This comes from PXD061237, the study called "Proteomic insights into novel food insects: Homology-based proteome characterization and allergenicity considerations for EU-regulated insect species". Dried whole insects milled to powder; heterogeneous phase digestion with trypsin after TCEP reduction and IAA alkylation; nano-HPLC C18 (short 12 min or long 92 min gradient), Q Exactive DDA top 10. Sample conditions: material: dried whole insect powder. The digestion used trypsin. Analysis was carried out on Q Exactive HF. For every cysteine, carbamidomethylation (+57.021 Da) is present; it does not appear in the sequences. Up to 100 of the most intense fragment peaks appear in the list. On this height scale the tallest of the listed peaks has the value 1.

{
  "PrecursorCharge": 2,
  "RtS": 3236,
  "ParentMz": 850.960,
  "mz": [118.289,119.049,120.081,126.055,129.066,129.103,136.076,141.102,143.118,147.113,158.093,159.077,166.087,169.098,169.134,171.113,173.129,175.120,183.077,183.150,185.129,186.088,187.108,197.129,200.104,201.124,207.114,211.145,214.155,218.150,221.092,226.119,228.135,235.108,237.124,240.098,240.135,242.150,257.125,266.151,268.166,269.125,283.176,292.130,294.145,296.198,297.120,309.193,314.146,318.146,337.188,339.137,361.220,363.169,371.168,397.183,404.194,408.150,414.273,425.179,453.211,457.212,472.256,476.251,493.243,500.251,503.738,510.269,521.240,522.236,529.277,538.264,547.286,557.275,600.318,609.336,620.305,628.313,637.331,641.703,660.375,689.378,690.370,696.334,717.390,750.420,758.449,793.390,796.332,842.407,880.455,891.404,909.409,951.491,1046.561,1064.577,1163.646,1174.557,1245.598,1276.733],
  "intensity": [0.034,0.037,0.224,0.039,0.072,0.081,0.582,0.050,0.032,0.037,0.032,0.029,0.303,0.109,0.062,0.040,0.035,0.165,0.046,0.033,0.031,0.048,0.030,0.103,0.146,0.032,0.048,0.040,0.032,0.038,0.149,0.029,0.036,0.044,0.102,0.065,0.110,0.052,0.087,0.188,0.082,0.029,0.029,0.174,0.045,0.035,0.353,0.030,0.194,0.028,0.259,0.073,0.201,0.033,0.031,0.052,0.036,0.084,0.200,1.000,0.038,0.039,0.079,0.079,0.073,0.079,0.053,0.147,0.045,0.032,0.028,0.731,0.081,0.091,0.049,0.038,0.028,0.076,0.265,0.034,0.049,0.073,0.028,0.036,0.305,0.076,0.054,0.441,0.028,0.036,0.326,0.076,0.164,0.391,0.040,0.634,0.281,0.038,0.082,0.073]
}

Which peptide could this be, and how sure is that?
[-17.0265]-QGQQLVLAYGLADSVR - 99%

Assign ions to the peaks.
136.076 (imm(Y)), 143.118 (internal GL-CO), 158.093 (y1-NH3), 169.098 (internal SV-H2O), 171.113 (internal GL), 175.120 (y1), 185.129 (internal LA), 186.088 (internal GQ), 187.108 (internal SV), 207.114 (internal AY-CO), 214.155 (internal QL-CO), 221.092 (internal YG), 235.108 (internal AY), 242.150 (internal QL), 257.125 (internal QQ), 269.125 (a3), 292.130 (internal AYG), 297.120 (b3), 314.146 (internal GQQ), 361.220 (y3), 397.183 (a4), 408.150 (b4-NH3), 425.179 (b4), 476.251 (y4), 510.269 (a5), 521.240 (b5-NH3), 529.277 (y5-H2O), 538.264 (b5), 547.286 (y5), 609.336 (a6), 620.305 (b6-NH3), 637.331 (b6), 660.375 (y6), 717.390 (y7), 750.420 (b7), 880.455 (y8), 951.491 (y9), 1046.561 (y10-H2O), 1064.577 (y10), 1163.646 (y11), 1276.733 (y12)

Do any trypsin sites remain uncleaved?
It has none.

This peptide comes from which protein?
Vitellogenin B (A0A4Y5R7W2, Locusta migratoria), residues 1156 to 1171.

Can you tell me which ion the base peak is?
m/z 425.179: b4, the first 4 residues (QGQQ), charge 1+.